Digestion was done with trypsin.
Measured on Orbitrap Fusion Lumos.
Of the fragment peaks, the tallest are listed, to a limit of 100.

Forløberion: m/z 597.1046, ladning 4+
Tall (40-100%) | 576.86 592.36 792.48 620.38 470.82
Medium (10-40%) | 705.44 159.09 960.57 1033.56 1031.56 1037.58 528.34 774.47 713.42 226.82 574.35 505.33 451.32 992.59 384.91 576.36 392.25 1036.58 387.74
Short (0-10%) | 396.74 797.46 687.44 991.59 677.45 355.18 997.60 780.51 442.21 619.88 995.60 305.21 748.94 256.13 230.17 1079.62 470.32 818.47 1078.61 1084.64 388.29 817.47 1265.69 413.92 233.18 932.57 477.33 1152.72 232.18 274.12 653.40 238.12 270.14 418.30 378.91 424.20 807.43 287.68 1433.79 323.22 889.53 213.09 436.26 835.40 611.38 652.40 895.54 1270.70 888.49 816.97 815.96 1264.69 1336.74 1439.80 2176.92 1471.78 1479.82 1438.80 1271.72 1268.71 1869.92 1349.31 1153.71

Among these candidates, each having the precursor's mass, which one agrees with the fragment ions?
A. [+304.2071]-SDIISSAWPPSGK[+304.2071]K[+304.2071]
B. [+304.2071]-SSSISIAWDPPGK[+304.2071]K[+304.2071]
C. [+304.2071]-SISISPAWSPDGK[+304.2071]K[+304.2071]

The answer is C.

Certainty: 99%
Peak labels: 576.86 is y5²⁺, 592.36 is b3, 792.48 is b5, 620.38 is y6²⁺, 470.82 is y3²⁺, 705.44 is b4, 159.09 is imm W, 960.57 is b7, 528.34 is y4²⁺, 774.47 is b5-H2O, 713.42 is y7²⁺, 574.35 is b3-H2O, 505.33 is b2, 451.32 is y1, 384.91 is y5³⁺, 392.25 is b1, 797.46 is y9²⁺, 687.44 is b4-H2O, 677.45 is a4, 355.18 is int. PAW, 442.21 is int. SPAW, 305.21 is intact tag, 748.94 is y8²⁺, 256.13 is int. SPA, 413.92 is y6³⁺, 932.57 is a7, 477.33 is a2, 1152.72 is y5, 274.12 is int. WS, 238.12 is int. SPA-H2O, 889.53 is b6, 213.09 is int. PD, 611.38 is y6-H2O²⁺